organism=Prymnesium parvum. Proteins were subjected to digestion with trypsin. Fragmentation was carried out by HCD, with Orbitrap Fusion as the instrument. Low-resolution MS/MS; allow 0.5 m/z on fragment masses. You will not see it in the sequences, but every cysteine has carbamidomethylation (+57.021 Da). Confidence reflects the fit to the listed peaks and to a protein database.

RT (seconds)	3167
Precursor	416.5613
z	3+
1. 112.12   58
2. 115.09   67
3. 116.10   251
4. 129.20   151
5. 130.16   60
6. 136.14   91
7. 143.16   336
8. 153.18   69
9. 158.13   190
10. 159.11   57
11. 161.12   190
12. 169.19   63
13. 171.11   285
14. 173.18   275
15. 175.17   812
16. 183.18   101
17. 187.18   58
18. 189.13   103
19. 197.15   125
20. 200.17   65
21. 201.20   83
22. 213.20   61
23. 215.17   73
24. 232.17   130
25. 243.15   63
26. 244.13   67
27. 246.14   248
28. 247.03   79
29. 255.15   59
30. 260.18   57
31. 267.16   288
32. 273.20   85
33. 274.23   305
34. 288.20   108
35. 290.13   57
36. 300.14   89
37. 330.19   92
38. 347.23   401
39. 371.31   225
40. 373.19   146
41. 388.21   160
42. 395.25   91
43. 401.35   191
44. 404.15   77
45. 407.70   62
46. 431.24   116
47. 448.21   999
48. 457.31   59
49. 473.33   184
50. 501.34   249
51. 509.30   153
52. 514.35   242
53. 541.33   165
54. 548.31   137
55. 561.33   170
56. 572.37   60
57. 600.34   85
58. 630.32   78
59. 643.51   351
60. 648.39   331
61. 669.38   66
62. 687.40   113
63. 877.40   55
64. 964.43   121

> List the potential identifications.
KVCLVSITGDR
Confidence: 99%

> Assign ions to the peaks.
y_1-NH3+ = 158.13; y_1+ = 175.17; a_2+ = 200.17; y_2-NH3+ = 273.20; y_2+ = 290.13; y_3-NH3+ = 330.19; y_3+ = 347.23; b_3-NH3+ = 371.31; b_3+ = 388.21; y_4-NH3+ or y_8++ = 431.24; y_4+ = 448.21; a_4+ = 473.33; b_4+ = 501.34; y_5+ = 561.33; b_5+ = 600.34; y_6-H2O+ = 630.32; y_6+ = 648.39; b_6-H2O+ = 669.38; b_6+ = 687.40

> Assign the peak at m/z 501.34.
Peak at m/z 501.34, assigned b_4+: the first 4 residues (KVCL), charge 1+.

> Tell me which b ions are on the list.
b3, b4, b5 and b6.

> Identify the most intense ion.
The ion observed at m/z 448.21 is y_4+. It represents the last 4 residues (TGDR), charge 1+.

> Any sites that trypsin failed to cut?
1 skipped, after K1.